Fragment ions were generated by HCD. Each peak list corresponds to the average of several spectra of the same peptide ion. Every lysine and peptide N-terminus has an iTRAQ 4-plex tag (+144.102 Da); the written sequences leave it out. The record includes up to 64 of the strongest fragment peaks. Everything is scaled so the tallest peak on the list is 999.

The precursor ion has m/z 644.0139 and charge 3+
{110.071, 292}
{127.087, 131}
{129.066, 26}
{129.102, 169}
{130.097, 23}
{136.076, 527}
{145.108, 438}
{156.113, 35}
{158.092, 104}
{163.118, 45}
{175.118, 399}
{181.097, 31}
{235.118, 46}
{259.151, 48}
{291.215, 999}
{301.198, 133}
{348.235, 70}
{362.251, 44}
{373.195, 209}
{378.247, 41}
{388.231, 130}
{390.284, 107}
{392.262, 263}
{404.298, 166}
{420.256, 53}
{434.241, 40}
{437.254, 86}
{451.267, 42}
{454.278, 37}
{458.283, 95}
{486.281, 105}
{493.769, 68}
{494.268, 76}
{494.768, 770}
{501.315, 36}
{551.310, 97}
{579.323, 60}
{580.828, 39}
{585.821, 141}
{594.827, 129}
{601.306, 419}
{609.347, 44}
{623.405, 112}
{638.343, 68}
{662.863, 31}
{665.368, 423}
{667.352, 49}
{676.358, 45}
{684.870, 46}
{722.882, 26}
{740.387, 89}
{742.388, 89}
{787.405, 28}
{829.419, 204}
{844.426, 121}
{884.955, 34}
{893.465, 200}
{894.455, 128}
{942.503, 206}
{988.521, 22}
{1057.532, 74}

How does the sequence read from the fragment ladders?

Precursor record: m/z 644.0139 | charge 3+ | neutral mass 1929.020 Da.

y series | from C-terminus | start H2O + H+ (19.018):
y1 175.118: +156.100 = R
y3 451.267: +276.149 = a gap consistent with L/I + Y
y4 579.323: +128.056 = Q
y5 742.388: +163.065 = Y
y6 829.419: +87.031 = S
y7 942.503: +113.084 = L/I
y8 1057.532: +115.029 = D
The gap from the last y ion to the whole peptide (MH+) is 872.50, which corresponds to an unread stretch

b ladder from the N-terminus, baseline proton = 1.007:
b 259.151: +258.144 = tentatively N, or G + G, after taking off the terminal +144.10
b 373.195: +114.044 = N
b 486.281: +113.086 = L/I
b 601.306: +115.025 = D
b 988.521: +387.215 = a gap consistent with D + K(+144.10)

Between the cleavages of b 601.306 and y 1057.532, by the precursor mass: 272.20 = K(+144.10)

So far the sequence reads [258.144 Da]NLDKDLSYQ[276.149 Da]R, with masses in place of the unread parts. Read L as L or I.

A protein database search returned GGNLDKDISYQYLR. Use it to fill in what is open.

(itraq4)-GG weighs 258.145, for the gap of 258.144.
YL weighs 276.147, for the gap of 276.149.
Peptide mass: 1929.020 Da (calculated).

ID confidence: 99%
Peak identities:
- immonium Y, 136.076
- tag ion, 145.108
- y1-NH3, 158.092
- y1, 175.118
- b2, 259.151
- b3, 373.195
- internal DK, 388.231
- y3-NH3, 434.241
- b6++, 437.254
- y3, 451.267
- a4, 458.283
- b4, 486.281
- b7++, 494.768
- internal LDK, 501.315
- b8++, 551.310
- y4, 579.323
- b9-H2O++, 585.821
- b9++, 594.827
- b5, 601.306
- parent-NH3+++, 638.343
- y9++, 665.368
- b10-H2O++, 667.352
- b10++, 676.358
- y10++, 722.882
- b11++, 740.387
- y5, 742.388
- y6, 829.419
- y7, 942.503
- b7, 988.521
- y8, 1057.532